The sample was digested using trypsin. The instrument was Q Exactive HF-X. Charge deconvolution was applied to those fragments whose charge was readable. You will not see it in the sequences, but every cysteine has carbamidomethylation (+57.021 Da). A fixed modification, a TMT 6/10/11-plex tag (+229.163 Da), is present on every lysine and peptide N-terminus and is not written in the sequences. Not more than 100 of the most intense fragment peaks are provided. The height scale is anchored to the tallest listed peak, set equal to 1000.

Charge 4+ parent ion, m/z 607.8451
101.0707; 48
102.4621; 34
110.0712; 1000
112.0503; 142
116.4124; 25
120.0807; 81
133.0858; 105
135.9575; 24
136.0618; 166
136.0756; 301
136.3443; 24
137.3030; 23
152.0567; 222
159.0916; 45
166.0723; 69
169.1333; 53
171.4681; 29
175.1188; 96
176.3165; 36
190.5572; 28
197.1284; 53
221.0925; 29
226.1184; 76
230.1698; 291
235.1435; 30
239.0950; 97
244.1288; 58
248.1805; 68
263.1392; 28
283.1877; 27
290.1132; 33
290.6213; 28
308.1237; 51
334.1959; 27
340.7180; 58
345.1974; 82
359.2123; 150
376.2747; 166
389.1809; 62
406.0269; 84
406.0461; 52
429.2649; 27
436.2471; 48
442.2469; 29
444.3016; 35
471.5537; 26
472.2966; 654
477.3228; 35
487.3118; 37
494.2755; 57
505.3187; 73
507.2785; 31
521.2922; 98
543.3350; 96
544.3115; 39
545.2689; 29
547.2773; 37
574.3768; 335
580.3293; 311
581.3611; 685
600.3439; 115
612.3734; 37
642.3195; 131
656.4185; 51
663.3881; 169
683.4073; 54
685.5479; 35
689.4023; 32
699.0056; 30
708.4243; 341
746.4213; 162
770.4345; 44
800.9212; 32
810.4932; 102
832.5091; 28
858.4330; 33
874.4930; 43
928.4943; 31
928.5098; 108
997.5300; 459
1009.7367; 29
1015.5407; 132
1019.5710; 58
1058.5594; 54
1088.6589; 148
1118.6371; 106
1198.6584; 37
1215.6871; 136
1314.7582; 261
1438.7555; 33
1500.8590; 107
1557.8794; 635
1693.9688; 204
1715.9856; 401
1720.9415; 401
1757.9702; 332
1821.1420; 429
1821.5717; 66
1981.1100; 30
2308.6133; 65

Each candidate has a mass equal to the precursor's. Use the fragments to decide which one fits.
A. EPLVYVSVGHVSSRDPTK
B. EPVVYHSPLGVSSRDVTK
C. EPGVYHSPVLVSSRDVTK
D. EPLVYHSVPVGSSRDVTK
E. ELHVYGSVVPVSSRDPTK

E (ELHVYGSVVPVSSRDPTK).

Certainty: 99%
Peaks accounted for:
* 376.2747 = y1+
* 477.3228 = y2+
* 574.3768 = y3+
* 689.4023 = y4+
* 1019.5710 = y7+
* 1118.6371 = y8+
* 1215.6871 = y9+
* 1314.7582 = y10+
* 1500.8590 = y12+
* 1557.8794 = y13+
* 1720.9415 = y14+
* 359.2123 = b1+
* 472.2966 = b2+
* 708.4243 = b4+
* 436.2471 = b5++
* 928.5098 = b6+
* 1015.5407 = b7+
* 1198.6584 = y9-NH3+
* 770.4345 = y13-H2O++
* 997.5300 = b7-H2O+
* 444.3016 = a2+
* 581.3611 = a3+
* 169.1333 = internal VP-CO
* 197.1284 = internal VP
* 221.0925 = internal YG
* 226.1184 = internal GSV-H2O
* 235.1435 = internal VY-CO
* 244.1288 = internal GSV
* 263.1392 = internal VY
* 290.1132 = internal YGS-H2O
* 308.1237 = internal YGS
* 642.3195 = internal PVSSRD
* 110.0712 = immonium H
* 136.0756 = immonium Y
* 230.1698 = cleaved tag